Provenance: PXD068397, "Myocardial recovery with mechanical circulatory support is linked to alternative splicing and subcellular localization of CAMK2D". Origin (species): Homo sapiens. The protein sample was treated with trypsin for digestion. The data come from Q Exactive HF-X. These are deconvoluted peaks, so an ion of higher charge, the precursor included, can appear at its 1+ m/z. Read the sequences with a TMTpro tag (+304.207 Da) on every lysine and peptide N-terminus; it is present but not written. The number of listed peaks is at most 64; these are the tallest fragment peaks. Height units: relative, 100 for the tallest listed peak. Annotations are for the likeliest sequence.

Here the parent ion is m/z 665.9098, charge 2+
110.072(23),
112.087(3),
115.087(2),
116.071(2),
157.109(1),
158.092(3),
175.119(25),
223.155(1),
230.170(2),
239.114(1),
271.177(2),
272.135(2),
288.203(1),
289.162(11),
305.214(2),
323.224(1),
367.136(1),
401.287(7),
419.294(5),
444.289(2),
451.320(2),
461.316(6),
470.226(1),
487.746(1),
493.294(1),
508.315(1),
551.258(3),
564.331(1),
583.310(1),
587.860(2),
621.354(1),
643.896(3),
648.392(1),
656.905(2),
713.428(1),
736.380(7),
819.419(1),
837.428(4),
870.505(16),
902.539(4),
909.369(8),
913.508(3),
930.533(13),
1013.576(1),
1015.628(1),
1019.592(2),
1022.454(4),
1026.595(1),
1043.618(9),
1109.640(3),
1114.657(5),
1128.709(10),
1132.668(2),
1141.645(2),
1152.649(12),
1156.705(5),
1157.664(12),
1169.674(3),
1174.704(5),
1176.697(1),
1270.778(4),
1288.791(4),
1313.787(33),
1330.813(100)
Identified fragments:
- 1330.81: parent+
- 175.12: y1+
- 870.51: y8+
- 930.53: b6+
- 1128.71: a8+
- 1043.62: b7+
- 401.29: y3+
- 461.32: b1+
- 1156.71: b8+
- 902.54: a6+
- 112.09: Imm-R-NH3
- 913.51: b6-NH3+
- 158.09: y1-NH3+
- 656.91: parent-H2O++
- 305.21: tag ion
- 271.18: y2-NH3+
- 583.31: internal-PTAAEL
- 288.20: y2+
- 1026.60: b7-NH3+
- 1015.63: a7+
- 157.11: y1-H2O+
- 470.23: internal-PTAAE
- 713.43: b4-NH3+
ID: RPTAAELLR, fairly confident
Modifications: only the fixed ones; Formula: C52[13C]7H104N16[15N]2O16; Theoretical neutral mass: 1329.8053 Da; Precursor error: -0.2 ppm; Matched intensity: 54%; Cleavages seen: 4 of 8; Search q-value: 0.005; From protein: Serine/threonine-protein kinase OSR1 (OXSR1, O95747); Protein's organism: Homo sapiens; Neutral mass: 1329.805 Da; Order taken from the database: P2-E6